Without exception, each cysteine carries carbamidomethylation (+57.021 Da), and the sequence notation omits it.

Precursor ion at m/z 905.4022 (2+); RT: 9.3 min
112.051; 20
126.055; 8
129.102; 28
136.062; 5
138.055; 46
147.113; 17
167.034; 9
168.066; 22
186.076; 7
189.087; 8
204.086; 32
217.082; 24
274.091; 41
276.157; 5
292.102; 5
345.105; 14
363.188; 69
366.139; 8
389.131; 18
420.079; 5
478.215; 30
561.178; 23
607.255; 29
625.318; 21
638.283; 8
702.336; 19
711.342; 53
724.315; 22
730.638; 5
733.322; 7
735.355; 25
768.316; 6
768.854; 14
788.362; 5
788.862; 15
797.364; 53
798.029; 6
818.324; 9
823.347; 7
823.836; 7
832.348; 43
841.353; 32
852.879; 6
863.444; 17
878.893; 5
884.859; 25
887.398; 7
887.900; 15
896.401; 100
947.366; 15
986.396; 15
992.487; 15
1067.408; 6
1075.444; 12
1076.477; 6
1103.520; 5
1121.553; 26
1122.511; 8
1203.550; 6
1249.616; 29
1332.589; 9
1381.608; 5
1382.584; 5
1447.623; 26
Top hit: SEGDGDKEEKKEDSEK (prob. 0.99)
Modifications: none; Calculated mass: 1808.7912 Da; Organism: Homo sapiens; Precursor neutral mass: 1808.790 Da
Annotated peaks: 147.113: y1 +K, 276.157: y2 +E, 363.188: y3 +S, 478.215: y4 +D, 607.255: y5 +E, 735.355: y6 +K, 863.444: y7 +K, 992.487: y8 +E, 1121.553: y9 +E, 1249.616: y10 +K, 625.318: y10 2+, 711.342: y12 2+ +GD, 768.854: y13 2+ +D, 797.364: y14 2+ +G, 217.082: b2 +SE, 389.131: b4 +GD, 561.178: b6 +GD, 818.324: b8 +KE, 947.366: b9 +E, 1075.444: b10 +K, 1203.550: b11 +K, 1332.589: b12 +E, 1447.623: b13 +D, 724.315: b13 2+, 832.348: b15 2+ +SE, 129.102: y1-H2O, 1103.520: y9-H2O, 702.336: y12-H2O 2+, 788.362: y14-H2O 2+, 788.862: y14-NH3 2+, 852.879: y15-H2O 2+, 823.347: b15-H2O 2+, 823.836: b15-NH3 2+, 189.087: a2, 896.401: parent-H2O 2+, 345.105: int. GDGD

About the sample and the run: Material from Homo sapiens was analysed. Recorded for this sample: run type: fraction series; strain: MHCC97H; material: cells; health: hepatocellular carcinoma; method: Q Exactive, data-dependent LC-MS/MS. The data were collected using HCD fragmentation.